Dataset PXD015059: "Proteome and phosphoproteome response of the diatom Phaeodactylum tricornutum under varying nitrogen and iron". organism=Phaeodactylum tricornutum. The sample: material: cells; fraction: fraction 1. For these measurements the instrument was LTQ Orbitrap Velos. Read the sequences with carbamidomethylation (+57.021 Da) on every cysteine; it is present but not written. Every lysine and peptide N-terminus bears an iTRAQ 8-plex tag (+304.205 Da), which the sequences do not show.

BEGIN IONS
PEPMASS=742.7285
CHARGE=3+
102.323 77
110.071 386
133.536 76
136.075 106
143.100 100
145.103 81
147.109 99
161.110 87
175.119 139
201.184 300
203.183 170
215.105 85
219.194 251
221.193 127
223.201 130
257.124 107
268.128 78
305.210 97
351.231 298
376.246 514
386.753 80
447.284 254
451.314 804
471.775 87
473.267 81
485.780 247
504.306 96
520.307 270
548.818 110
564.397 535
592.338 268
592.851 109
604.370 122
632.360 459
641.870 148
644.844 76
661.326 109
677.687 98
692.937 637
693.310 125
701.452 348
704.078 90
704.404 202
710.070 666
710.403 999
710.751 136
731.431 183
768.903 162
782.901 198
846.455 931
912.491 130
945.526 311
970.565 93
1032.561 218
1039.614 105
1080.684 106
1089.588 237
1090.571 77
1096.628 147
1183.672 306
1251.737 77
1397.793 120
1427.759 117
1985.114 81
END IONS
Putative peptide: AAGQVDVSGPS(+79.97)TAHIK (confidence 0.50); or AAGQVDVSGPST(+79.97)AHIK (confidence 0.45)
Fragment assignments, taking the likeliest candidate: y1 451.314, y2 564.397, y3 701.452, y3^2 351.231, y4^2 386.753, b1 376.246, b2 447.284, b3 504.306, b4 632.360, b5 731.431, b6 846.455, b7 945.526, b8 1032.561, b9 1089.588, y6-H3PO4^2 471.775, y7-H3PO4 1039.614, y7-H3PO4^2 520.307, y8-H3PO4 1096.628, y8-H3PO4^2 548.818, y9-H3PO4 1183.672, y9-H3PO4^2 592.338, y10-H3PO4^2 641.870, b14-H3PO4^2 782.901, a4 604.370, p-H3PO4^3 710.070, internal-VD 215.105, internal-AGQ 257.124, imm H 110.071, cleaved tag 305.210, p-H3PO4^3 M+1 710.403